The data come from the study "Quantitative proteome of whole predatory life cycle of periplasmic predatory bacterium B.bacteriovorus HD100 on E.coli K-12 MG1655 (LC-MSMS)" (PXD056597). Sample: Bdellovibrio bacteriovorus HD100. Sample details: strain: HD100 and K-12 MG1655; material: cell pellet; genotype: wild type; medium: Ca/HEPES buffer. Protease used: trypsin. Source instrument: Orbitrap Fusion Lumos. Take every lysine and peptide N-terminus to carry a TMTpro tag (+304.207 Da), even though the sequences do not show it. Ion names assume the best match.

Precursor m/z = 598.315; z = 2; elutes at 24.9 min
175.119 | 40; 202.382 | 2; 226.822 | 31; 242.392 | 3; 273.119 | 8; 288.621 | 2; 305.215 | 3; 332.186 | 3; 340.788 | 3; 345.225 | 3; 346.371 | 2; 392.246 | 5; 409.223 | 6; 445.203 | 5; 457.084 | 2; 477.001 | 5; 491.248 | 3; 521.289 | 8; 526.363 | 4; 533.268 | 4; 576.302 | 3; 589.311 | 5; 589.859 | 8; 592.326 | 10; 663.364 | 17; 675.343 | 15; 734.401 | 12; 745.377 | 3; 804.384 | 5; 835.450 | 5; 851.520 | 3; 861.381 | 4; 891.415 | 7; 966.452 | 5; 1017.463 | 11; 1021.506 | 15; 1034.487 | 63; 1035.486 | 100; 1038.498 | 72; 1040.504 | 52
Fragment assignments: y1 +R 175.119; y5 533.268; y7 +AA 675.343; y8 +E 804.384; b1 +S 392.246; b2 +E 521.289; b3 +A 592.326; b4 +A 663.364; b5 +A 734.401; b6 +T 835.450; b8 +AD 1021.506; y2-NH3 273.119; y4-NH3 445.203; precursor-H2O^2 589.311; intact tag 305.215
Proposed peptide: SEAAATADR
Estimated probability: 99%
PTMs: only the fixed ones | Chemical formula: C42[13C]7H83N13[15N]2O19 | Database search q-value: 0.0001 | Source protein: FecR protein domain-containing protein (Bd3031, Q6MIW4) | Location: 526-534